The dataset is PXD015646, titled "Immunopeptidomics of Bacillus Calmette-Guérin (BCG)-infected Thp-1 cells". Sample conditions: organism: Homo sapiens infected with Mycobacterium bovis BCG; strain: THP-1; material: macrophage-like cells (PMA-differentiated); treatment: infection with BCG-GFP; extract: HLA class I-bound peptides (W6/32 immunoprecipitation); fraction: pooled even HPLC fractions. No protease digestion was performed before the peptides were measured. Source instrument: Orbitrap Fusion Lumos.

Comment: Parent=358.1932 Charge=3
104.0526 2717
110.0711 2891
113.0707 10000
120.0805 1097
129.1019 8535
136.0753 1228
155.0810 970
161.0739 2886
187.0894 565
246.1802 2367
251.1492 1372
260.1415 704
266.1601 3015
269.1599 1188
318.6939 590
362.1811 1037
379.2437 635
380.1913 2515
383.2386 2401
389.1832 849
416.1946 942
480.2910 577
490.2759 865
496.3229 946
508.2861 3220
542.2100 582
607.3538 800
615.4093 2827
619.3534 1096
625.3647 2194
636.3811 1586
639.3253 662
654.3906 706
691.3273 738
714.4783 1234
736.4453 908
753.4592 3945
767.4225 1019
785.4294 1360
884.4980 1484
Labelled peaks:
ion	m/z
y2 +KV	246.1802
y3 +H	383.2386
y4 +L	496.3229
y5 +E	625.3647
y6 +K	753.4592
y7 +M	884.4980
y5-H2O	607.3538
a2	161.0739
internal-ELH-H2O	362.1811
internal-LHK	379.2437
internal-ELH	380.1913
internal-MKE	389.1832
internal-KELH	508.2861
imm(M)	104.0526
imm(H)	110.0711
Call: GMMKELHKV
Confidence: near certain
Alternative assignments: -
Modified residues: none
Elemental formula: C46H81N13O12S2
Precursor error: +0.8 ppm
Backbone bonds with an ion: 6 of 8
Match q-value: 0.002
From protein: Probable E3 ubiquitin-protein ligase HERC6 (HERC6, Q8IVU3)
Protein positions: 564-572
Order taken from the database: G1-M2, K8-V9